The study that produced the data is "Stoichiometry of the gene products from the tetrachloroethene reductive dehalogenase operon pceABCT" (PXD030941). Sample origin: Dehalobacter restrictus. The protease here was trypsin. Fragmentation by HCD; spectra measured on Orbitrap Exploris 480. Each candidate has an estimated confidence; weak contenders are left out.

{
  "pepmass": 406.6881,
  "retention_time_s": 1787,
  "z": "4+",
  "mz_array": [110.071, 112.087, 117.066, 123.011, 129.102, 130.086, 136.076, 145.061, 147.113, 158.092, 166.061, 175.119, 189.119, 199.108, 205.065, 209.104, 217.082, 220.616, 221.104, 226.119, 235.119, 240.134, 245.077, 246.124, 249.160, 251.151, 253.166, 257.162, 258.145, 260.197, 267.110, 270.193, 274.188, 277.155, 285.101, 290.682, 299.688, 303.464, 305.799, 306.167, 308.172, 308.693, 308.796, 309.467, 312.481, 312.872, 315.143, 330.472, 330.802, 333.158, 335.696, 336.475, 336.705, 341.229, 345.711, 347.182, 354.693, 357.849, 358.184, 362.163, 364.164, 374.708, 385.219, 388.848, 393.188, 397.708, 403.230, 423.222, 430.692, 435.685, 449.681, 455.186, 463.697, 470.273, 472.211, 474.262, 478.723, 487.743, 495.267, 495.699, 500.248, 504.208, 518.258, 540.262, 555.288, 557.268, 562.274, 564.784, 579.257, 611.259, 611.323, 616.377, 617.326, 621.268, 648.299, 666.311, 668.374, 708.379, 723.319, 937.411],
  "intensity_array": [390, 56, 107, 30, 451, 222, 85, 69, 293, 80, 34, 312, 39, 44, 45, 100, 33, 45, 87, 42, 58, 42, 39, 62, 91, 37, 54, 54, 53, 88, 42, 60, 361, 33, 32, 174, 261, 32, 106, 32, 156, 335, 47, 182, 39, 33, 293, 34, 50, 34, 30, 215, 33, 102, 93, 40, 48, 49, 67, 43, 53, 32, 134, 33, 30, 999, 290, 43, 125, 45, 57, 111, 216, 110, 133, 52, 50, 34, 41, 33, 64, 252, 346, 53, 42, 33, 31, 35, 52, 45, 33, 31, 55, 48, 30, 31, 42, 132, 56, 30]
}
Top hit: M[Oxidation]HANHREDVDEVR
How sure: 99%
Modifications: oxidation on M1 | Chemical formula: C64H102N24O24S | Intensity explained: 27% | Bonds covered: 6 of 12 | Species: Dehalobacter restrictus | Measured neutral mass: 1622.723 Da | Residues the ladder does not order: M1-H2, A3-D8
Peak assignments: {"y1": 175.119, "y2": 274.188, "y3": 403.230, "y4": 518.258, "y5": 617.326, "b2": 285.101, "b8(2+)": 504.208, "b8(3+)": 336.475, "b10(2+)": 611.259, "y1-NH3": 158.092, "y2-NH3": 257.162, "y3-H2O": 385.219, "y4-H2O": 500.248, "b2-CH4SO": 221.104, "b8-NH3(2+)": 495.699, "imm H": 110.071, "imm R-NH3": 112.087}